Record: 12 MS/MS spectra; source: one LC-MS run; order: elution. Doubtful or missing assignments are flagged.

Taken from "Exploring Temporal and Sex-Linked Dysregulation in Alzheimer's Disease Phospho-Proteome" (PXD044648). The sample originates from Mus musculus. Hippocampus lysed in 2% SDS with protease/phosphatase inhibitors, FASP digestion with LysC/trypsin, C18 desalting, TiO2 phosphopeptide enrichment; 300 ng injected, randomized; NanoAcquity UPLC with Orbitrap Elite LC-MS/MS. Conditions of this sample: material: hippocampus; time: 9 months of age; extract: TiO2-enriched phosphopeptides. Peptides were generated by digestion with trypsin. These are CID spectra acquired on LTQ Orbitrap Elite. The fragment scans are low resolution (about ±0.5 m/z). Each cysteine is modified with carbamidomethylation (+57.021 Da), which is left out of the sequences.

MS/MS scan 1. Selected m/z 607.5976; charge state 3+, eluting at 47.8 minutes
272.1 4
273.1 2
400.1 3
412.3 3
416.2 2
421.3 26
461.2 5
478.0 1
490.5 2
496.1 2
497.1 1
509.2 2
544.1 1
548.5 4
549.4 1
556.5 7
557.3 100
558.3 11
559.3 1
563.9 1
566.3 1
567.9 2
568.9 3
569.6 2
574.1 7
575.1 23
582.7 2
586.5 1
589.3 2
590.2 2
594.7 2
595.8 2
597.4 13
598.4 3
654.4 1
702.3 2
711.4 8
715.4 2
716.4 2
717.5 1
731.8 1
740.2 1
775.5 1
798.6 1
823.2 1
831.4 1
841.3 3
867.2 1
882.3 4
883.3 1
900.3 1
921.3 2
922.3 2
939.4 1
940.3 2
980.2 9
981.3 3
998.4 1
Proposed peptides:
  GDQVS(ph)QN(deam)GLPAEQGSPR (prob. 0.75)
  anything else (prob. 0.25)
Interpreted peaks:
- 272.1: y2
- 400.1: b4
- 412.3: y8-H2O^2
- 421.3: y8^2
- 597.4: b6-H3PO4
- 598.4: b6-H3PO4 iso1
- 711.4: y13^2
- 841.3: y8
- 980.2: b9
- 981.3: b9 iso1

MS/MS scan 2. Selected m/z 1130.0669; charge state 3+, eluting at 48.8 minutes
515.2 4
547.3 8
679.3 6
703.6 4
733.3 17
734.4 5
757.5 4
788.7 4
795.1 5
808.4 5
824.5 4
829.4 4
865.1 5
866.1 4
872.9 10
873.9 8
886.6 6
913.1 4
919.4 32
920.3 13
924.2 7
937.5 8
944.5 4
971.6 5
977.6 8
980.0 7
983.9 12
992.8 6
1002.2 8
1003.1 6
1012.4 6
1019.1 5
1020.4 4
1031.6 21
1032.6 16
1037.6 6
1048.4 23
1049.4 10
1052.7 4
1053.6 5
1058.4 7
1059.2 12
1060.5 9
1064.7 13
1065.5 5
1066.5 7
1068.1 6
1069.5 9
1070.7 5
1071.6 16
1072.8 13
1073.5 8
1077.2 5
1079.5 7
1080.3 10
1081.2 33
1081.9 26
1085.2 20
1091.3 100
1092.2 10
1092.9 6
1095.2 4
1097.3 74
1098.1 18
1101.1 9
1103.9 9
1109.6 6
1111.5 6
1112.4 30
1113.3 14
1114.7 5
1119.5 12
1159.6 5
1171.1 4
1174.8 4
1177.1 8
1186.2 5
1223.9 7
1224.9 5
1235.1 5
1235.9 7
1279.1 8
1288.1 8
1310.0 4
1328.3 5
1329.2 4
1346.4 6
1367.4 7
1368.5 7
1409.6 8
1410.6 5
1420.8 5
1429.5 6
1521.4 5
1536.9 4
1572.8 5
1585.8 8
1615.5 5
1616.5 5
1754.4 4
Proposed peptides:
  EGS(ph)SEKDEGEQEEEEGET(ph)EAEGEGEEAEAK as its M+1 isotope (prob. 0.40)
  EGSS(ph)EKDEGEQEEEEGET(ph)EAEGEGEEAEAK as its M+1 isotope (prob. 0.30)
  EGSS(ph)EKDEGEQ(deam)EEEEGET(ph)EAEGEGEEAEAK (prob. 0.30)
Organism: Mus musculus
Interpreted peaks for the leading candidate:
- 547.3: y5
- 733.3: y7
- 734.4: y7 iso1
- 808.4: y15^2
- 872.9: y16^2
- 919.4: y9
- 920.3: y9 iso1
- 937.5: y17^2
- 980.0: b17^2
- 1048.4: y10
- 1049.4: y10 iso1
- 1066.5: y19^2
- 1097.3: precursor-H3PO4^3
- 1119.5: y11
- 1235.1: b21^2
- 1288.1: y23^2
- 1409.6: y25^2
- 1429.5: y13
- 1615.5: y15
- 1616.5: y15 iso1

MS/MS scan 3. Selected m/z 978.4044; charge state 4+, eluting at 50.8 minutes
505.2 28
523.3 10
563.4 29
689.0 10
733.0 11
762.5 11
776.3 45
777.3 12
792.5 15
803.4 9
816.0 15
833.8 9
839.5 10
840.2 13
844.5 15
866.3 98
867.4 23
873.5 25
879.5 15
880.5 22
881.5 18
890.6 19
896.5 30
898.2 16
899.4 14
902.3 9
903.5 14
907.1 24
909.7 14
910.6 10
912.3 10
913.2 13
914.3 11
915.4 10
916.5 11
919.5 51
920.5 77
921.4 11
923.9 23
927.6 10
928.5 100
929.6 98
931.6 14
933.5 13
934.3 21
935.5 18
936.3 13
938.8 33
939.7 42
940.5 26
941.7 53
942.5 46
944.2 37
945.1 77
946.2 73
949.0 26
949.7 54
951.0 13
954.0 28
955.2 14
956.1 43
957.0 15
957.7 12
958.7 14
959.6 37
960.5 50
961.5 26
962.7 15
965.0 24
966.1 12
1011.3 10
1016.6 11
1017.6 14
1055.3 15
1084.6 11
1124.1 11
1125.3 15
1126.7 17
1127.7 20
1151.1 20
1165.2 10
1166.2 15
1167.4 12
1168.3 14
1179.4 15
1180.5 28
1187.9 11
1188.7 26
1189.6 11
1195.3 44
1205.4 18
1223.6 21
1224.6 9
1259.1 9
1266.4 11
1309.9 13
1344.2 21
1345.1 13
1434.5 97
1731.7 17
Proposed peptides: none found

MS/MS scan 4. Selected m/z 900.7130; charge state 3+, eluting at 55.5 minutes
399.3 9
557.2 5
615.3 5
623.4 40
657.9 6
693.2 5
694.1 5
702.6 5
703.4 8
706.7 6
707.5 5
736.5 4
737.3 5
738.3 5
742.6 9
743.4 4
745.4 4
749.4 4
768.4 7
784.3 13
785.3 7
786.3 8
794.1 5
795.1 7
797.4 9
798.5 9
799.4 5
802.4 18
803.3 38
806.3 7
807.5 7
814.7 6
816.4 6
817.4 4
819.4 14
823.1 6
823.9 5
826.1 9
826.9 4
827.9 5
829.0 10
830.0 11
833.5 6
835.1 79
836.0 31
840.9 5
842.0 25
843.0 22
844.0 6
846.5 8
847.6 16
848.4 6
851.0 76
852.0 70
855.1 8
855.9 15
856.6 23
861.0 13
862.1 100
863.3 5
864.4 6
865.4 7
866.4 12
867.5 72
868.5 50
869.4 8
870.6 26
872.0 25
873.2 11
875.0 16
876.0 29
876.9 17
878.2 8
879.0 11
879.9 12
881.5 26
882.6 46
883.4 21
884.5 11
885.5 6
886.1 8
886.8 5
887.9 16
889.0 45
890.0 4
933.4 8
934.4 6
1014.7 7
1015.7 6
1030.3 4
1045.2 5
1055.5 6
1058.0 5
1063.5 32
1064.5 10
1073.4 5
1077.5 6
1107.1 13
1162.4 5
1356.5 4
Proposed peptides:
  QETQSPTM(ox)SPLAS(ph)PPSS(ph)PPHYQR as its M+1 isotope (prob. 0.45)
  QETQSPTM(ox)SPLAS(ph)PPS(ph)SPPHYQR as its M+1 isotope (prob. 0.20)
  QETQSPTM(ox)S(ph)PLASPPSS(ph)PPHYQR as its M+1 isotope (prob. 0.05)
  anything else (prob. 0.30)
Interpreted peaks for the leading candidate:
- 399.3: y6^2
- 557.2: b5-NH3
- 623.4: y10^2
- 657.9: y11-H3PO4^2
- 742.6: y12^2
- 797.4: y6
- 819.4: b16-H3PO4^2
- 842.0: y15-H3PO4^2
- 847.6: y14^2
- 866.4: y7-H3PO4
- 867.5: precursor-H3PO4^3
- 1058.0: y19-H3PO4^2
- 1063.5: y18^2
- 1107.1: y19^2
- 1356.5: b13-H3PO4

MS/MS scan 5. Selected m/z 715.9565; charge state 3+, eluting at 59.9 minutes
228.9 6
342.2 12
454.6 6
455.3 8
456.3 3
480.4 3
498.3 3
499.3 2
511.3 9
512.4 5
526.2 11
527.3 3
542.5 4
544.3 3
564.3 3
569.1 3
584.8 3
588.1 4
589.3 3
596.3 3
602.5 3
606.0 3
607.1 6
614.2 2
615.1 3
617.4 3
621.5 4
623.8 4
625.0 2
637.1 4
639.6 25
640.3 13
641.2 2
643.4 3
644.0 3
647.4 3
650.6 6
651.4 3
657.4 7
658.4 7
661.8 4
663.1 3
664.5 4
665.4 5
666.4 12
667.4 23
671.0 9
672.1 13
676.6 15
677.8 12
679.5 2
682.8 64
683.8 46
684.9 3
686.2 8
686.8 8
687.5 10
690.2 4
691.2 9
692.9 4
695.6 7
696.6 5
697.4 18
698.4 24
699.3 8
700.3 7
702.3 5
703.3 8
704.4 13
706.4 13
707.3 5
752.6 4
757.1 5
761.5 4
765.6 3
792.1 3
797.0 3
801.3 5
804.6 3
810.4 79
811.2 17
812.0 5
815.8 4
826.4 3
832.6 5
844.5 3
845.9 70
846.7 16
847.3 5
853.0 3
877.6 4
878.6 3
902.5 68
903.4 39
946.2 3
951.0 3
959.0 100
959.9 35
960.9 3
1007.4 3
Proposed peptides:
  DIILAPESCEGS(ph)PSSAHS(ph)K as its M+1 isotope (prob. 0.25)
  DIILAPES(ph)CEGS(ph)PSSAHSK as its M+1 isotope (prob. 0.15)
  DIILAPESCEGS(ph)PSS(ph)AHSK as its M+1 isotope (prob. 0.15)
  DIILAPES(ph)CEGSPSSAHS(ph)K as its M+1 isotope (prob. 0.10)
  anything else (prob. 0.35)
Interpreted peaks for the leading candidate:
- 342.2: b3
- 455.3: b4
- 456.3: b4 iso1
- 511.3: y5-H3PO4
- 526.2: b5
- 527.3: b5 iso1
- 639.6: y17^3
- 676.6: b12^2 or b13-H3PO4^2
- 682.8: precursor-H3PO4^3
- 697.4: y12^2
- 810.4: y14^2
- 845.9: y15^2
- 902.5: y16^2
- 951.0: b18-H3PO4^2
- 959.0: y17^2

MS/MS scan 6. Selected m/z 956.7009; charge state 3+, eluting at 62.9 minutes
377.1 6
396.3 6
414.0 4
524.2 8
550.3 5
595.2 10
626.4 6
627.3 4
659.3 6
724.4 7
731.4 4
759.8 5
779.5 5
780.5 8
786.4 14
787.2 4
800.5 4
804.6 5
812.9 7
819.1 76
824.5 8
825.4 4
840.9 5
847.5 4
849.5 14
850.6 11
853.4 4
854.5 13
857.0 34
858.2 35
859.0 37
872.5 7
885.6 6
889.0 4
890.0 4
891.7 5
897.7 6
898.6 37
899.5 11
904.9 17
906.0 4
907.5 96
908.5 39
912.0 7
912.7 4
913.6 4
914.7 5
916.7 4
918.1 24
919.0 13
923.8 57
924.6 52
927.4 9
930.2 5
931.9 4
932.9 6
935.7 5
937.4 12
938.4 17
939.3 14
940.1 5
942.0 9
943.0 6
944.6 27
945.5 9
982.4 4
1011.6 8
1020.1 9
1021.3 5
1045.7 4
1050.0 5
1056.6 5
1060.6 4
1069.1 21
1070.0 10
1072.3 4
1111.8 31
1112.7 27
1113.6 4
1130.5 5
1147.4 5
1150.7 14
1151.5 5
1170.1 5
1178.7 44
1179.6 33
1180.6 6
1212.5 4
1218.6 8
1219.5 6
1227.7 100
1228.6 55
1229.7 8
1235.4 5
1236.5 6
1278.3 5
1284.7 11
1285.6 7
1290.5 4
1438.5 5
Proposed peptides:
  EGINPGYDDYADS(ph)DEDQHDAYLER as its M+1 isotope (prob. 0.50)
  anything else (prob. 0.50)
Interpreted peaks:
- 396.3: b4-H2O
- 550.3: b6-H2O
- 731.4: b7
- 779.5: y12^2
- 819.1: y20^3
- 857.0: y21^3
- 872.5: y14^2
- 904.9: y15-H3PO4^2
- 923.8: precursor-H3PO4^3
- 1011.6: y16^2
- 1020.1: y17-H3PO4^2
- 1069.1: y17^2
- 1150.7: y18^2
- 1178.7: y19^2 or y20-H3PO4^2
- 1218.6: y20-H2O^2
- 1227.7: y20^2
- 1235.4: y21-H3PO4^2
- 1284.7: y21^2

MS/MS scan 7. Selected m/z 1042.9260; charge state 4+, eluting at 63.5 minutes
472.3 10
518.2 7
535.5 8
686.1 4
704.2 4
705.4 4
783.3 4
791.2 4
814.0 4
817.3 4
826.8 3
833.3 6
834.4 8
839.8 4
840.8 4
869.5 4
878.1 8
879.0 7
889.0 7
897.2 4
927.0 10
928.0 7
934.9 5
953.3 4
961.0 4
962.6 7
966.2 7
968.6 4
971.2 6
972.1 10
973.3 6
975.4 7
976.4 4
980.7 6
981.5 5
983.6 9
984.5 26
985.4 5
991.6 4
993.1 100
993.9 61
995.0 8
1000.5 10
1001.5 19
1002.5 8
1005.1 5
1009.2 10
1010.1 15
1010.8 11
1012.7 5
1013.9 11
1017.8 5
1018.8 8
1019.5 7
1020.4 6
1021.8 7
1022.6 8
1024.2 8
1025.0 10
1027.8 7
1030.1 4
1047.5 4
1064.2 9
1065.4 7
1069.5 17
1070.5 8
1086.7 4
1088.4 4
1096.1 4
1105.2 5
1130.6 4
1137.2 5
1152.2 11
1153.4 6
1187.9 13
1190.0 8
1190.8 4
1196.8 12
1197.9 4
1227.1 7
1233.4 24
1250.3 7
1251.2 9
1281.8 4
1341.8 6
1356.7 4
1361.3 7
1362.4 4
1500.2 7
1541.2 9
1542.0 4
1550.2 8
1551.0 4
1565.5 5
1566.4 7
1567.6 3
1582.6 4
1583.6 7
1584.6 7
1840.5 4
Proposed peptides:
  ETEVSKGSAES(ph)PDEGITTTEGEGECEQT(ph)PEELEPVEK as its M+1 isotope (prob. 0.30)
  ETEVS(ph)KGSAES(ph)PDEGITTTEGEGECEQTPEELEPVEK as its M+1 isotope (prob. 0.15)
  ETEVSKGS(ph)AES(ph)PDEGITTTEGEGECEQTPEELEPVEK as its M+1 isotope (prob. 0.10)
  ET(ph)EVSKGSAES(ph)PDEGITTTEGEGECEQTPEELEPVEK as its M+1 isotope (prob. 0.10)
  anything else (prob. 0.35)
Interpreted peaks for the leading candidate:
- 472.3: y4
- 535.5: y9^2
- 705.4: y12-H3PO4^2
- 834.4: y13^2
- 1000.5: b19^2
- 1001.5: b10-NH3
- 1002.5: b10-NH3 iso1
- 1069.5: y9
- 1070.5: y9 iso1
- 1187.9: y21-H3PO4^2
- 1233.4: y10-NH3
- 1251.2: b24^2
- 1541.2: b28-H2O^2
- 1550.2: b28^2
- 1583.6: b15
- 1584.6: b15 iso1

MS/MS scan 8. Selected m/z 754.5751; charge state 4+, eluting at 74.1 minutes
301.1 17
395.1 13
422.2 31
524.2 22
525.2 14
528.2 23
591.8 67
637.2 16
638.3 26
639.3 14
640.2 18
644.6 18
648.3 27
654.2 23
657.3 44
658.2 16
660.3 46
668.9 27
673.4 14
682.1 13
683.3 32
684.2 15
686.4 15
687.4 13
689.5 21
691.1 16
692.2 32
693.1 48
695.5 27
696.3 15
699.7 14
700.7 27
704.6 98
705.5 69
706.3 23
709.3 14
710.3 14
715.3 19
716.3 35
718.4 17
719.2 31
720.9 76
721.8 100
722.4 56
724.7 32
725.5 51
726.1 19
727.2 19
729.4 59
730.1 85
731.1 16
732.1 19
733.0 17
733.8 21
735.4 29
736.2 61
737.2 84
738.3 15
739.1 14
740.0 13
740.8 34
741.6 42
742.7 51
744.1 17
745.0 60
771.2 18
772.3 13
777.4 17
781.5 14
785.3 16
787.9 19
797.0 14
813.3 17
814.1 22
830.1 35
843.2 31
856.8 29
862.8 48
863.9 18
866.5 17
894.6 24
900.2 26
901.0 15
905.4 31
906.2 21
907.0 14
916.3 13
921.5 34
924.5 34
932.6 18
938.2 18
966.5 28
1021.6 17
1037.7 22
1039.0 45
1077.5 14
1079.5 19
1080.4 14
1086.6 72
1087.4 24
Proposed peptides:
  SDLIEDEELEDTGKGS(ph)EDEWEQVGPK as its M+1 isotope (prob. 0.65)
  S(ph)DLIEDEELEDTGKGSEDEWEQVGPK as its M+1 isotope (prob. 0.20)
  SDLIEDEELEDT(ph)GKGSEDEWEQVGPK as its M+1 isotope (prob. 0.10)
Organism: Mus musculus
Interpreted peaks for the leading candidate:
- 301.1: y3
- 528.2: y5
- 657.3: y6
- 658.2: y6 iso1
- 673.4: b6
- 730.1: precursor-H3PO4^4
- 787.9: b14^2
- 813.3: y14^2
- 843.2: y7
- 862.8: y22^3
- 921.5: y16^2
- 1037.7: b19-H3PO4^2
- 1086.6: b19^2

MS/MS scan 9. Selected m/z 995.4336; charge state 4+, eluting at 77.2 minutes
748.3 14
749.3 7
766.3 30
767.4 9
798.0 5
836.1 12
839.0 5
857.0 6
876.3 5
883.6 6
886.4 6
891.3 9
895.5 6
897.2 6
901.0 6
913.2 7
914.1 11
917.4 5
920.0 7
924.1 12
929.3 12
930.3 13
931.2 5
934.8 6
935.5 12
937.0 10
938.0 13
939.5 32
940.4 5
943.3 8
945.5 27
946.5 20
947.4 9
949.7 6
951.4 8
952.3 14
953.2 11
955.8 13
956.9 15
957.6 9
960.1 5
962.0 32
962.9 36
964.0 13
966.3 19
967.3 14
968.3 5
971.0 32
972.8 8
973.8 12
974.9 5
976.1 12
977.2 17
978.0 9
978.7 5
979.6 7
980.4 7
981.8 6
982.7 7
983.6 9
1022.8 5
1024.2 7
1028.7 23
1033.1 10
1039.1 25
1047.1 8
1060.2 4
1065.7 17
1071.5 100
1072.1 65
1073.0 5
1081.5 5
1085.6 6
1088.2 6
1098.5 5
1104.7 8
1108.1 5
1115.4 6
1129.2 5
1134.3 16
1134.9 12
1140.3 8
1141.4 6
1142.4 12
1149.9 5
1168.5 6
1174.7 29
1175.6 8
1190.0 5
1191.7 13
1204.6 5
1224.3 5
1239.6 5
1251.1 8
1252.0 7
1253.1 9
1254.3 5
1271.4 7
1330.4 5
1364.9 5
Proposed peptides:
  ETPEPLVEEGPQS(ph)PEGESQPWLTDDADQRS(ph)PLQR as its M+1 isotope (prob. 0.85)
  ETPEPLVEEGPQS(ph)PEGESQPWLT(ph)DDADQRSPLQR as its M+1 isotope (prob. 0.05)
Calculated mass: 3976.7041 Da | Bond coverage: 6 of 33 | Organism: Mus musculus
Interpreted peaks for the leading candidate:
- 748.3: b7-H2O
- 749.3: b7-H2O iso1
- 766.3: b7
- 767.4: b7 iso1
- 895.5: b8
- 938.0: b18-H3PO4^2
- 939.5: y15^2
- 971.0: precursor-H3PO4^4
- 1047.1: y17^2
- 1071.5: y27^3
- 1081.5: b10
- 1253.1: y21^2

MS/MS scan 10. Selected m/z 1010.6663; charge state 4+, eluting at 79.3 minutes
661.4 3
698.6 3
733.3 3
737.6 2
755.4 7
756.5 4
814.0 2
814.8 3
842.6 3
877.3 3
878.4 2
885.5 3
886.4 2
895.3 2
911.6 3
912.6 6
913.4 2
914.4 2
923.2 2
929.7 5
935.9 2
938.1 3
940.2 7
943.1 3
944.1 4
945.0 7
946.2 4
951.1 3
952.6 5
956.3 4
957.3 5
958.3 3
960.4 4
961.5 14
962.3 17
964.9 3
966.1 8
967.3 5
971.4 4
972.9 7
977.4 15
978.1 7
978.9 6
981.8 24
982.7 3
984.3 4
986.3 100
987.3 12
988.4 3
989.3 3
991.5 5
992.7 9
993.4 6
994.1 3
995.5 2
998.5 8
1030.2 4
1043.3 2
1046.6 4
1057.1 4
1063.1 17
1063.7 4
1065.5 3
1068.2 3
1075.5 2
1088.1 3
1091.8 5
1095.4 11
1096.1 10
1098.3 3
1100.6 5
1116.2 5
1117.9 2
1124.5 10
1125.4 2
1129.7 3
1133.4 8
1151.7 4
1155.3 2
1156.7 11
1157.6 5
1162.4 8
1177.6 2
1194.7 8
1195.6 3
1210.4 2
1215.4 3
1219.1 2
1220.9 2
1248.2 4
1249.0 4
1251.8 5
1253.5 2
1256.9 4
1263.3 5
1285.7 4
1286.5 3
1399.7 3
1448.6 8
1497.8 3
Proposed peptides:
  SPLCLALPGHPGALEGRPEEDEDTEDS(ph)EES(ph)DEELR as its M+1 isotope (prob. 0.25)
  SPLCLALPGHPGALEGRPEEDEDT(ph)EDSEES(ph)DEELR as its M+1 isotope (prob. 0.20)
  S(ph)PLCLALPGHPGALEGRPEEDEDTEDSEES(ph)DEELR as its M+1 isotope (prob. 0.15)
  SPLCLALPGHPGALEGRPEEDEDT(ph)EDS(ph)EESDEELR as its M+1 isotope (prob. 0.10)
  anything else (prob. 0.30)
Interpreted peaks for the leading candidate:
- 755.4: b7
- 756.5: b7 iso1
- 957.3: y7
- 958.3: y7 iso1
- 977.4: b19^2
- 986.3: precursor-H3PO4^4
- 998.5: y25^3
- 1046.6: b10
- 1063.1: y27^3 or y28-H3PO4^3
- 1095.4: y28^3
- 1156.7: y18^2 or y30^3
- 1194.7: y31^3
- 1253.5: y9

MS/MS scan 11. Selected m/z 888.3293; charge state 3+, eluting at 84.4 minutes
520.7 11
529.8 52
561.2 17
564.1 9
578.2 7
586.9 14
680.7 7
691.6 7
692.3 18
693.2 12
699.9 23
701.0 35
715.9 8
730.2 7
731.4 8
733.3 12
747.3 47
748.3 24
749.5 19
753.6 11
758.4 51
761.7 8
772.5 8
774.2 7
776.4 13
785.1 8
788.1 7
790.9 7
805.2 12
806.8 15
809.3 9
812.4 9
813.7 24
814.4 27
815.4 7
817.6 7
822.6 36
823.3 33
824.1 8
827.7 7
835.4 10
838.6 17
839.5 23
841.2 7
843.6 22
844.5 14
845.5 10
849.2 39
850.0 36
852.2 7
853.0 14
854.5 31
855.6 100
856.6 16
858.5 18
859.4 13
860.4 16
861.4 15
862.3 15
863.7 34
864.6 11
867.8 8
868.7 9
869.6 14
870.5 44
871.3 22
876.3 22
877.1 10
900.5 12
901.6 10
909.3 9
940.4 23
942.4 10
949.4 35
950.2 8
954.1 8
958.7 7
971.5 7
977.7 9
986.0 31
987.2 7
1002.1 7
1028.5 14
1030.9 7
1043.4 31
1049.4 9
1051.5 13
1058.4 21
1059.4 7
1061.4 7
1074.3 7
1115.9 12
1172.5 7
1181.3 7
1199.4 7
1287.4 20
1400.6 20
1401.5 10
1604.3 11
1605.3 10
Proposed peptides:
  GDEDFQS(ph)DSDS(ph)FNPTLWEEQR as its M+1 isotope (prob. 0.45)
  GDEDFQSDS(ph)DS(ph)FNPTLWEEQR as its M+1 isotope (prob. 0.40)
  GDEDFQS(ph)DS(ph)DSFNPTLWEEQR as its M+1 isotope (prob. 0.15)
Organism: Mus musculus
Interpreted peaks for the leading candidate:
- 529.8: y8^2
- 561.2: y4
- 564.1: b5
- 586.9: y9^2
- 692.3: b6
- 747.3: y5
- 748.3: y5 iso1
- 841.2: b7-H2O
- 853.0: b15-H3PO4^2
- 855.6: precursor-H3PO4^3
- 860.4: y6
- 876.3: b8-H3PO4
- 909.3: b16-H3PO4^2
- 949.4: b16-H2O^2
- 986.0: y15^2
- 1043.4: b9-H2O
- 1051.5: b17^2
- 1058.4: y8
- 1059.4: y8 iso1
- 1061.4: b9
- 1115.9: b18^2
- 1181.3: y18^2
- 1604.3: b13
- 1605.3: b13 iso1

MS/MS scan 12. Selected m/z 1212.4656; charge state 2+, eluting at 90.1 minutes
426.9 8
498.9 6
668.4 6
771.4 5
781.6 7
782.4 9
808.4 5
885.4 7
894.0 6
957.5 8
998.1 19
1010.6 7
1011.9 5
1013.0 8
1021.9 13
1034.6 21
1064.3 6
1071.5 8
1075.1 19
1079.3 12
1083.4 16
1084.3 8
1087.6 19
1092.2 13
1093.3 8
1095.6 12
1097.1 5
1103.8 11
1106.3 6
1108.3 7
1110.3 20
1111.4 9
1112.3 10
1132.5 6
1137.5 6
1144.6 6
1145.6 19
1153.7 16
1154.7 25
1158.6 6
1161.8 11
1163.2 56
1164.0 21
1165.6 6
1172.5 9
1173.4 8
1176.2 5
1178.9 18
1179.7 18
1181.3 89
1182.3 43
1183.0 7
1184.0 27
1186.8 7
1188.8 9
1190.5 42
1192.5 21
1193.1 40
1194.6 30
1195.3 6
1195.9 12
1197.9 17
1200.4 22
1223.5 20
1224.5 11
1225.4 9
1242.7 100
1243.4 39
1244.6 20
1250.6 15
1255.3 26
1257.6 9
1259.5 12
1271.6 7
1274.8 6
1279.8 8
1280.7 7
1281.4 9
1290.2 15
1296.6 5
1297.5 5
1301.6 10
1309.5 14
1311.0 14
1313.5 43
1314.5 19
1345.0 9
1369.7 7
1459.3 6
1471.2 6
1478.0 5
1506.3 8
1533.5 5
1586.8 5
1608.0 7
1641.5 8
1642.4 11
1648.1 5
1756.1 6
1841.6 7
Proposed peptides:
  EPAEGNES(ph)SEAPS(ph)PVNAMNSFV as its M+1 isotope (prob. 0.75)
  EPAEGNESS(ph)EAPS(ph)PVNAMNSFV as its M+1 isotope (prob. 0.15)
  anything else (prob. 0.10)
Organism: Mus musculus
Interpreted peaks for the leading candidate:
- 668.4: y6
- 782.4: y7
- 1083.4: b11-H3PO4
- 1084.3: b11-H3PO4 iso1
- 1092.2: b10-H2O
- 1110.3: b10
- 1111.4: b10 iso1
- 1144.6: y11-H3PO4
- 1145.6: y10
- 1163.2: precursor-H3PO4^2
- 1181.3: b11
- 1182.3: b11 iso1
- 1242.7: y11
- 1296.6: y12-NH3
- 1297.5: y12-NH3 iso1
- 1313.5: y12
- 1314.5: y12 iso1
- 1641.5: b15
- 1841.6: y17-H3PO4